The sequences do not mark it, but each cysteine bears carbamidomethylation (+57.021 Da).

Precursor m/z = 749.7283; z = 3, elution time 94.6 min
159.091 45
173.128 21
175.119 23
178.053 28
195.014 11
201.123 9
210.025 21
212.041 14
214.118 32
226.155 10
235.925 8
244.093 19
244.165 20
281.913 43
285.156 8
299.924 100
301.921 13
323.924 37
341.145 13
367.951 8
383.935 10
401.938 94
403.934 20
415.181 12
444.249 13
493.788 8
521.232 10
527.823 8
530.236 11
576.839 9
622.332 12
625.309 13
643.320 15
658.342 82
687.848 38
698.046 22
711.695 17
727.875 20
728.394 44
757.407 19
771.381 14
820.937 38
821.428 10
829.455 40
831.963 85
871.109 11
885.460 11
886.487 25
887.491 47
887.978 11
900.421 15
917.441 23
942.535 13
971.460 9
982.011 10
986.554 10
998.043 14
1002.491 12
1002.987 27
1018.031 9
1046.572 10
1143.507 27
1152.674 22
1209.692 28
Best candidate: VNAGDQPGADLGPLITPQAKER
Conf.: fairly high, 90%
Other candidates: none
Chemical formula: C96H159N29O33 | Calculated mass: 2246.1655 Da | Bonds covered: 9 of 21 | Neutral mass: 2246.163 Da
What each peak is: 175.119: y1, 728.394: y6, 829.455: y7, 942.535: y8, 1152.674: y10, 576.839: y10 2+, 1209.692: y11, 831.963: y16 2+, 982.011: y19 2+, 214.118: b2, 285.156: b3, 244.093: AGD internal, 341.145: DQP internal

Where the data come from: Species in the dataset: Homo sapiens and Mus musculus. Protein digestion was performed with trypsin. Source instrument: Q Exactive.